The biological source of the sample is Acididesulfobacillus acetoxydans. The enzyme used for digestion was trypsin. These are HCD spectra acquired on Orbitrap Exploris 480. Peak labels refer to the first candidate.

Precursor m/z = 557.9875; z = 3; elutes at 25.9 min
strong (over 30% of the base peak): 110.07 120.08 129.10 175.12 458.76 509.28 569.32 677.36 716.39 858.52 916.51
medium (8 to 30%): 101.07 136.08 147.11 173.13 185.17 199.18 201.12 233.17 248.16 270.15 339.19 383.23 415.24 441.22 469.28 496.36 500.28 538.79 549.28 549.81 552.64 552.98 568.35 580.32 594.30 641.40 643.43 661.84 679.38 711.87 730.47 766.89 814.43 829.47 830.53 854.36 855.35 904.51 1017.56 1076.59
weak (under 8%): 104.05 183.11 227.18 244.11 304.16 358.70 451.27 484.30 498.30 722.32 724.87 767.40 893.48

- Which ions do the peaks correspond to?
  y1 +R (175.12), y3 +YL (451.27), y4 +E (580.32), y5 +P (677.36), y5++ (339.19), y6 +H (814.43), b4 (496.36), b5 +F (643.43), b6 +S (730.47), b7 +Q (858.52), b8++ +H (498.30), a7 (830.53), imm Q (101.07), imm H (110.07), imm F (120.08), imm Y (136.08)

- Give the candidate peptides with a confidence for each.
  RLLLFSQHPEYLR
Confidence: 99%

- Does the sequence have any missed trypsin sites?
  1: after R1.

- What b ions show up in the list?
  b4, b5, b6, b7 and b8.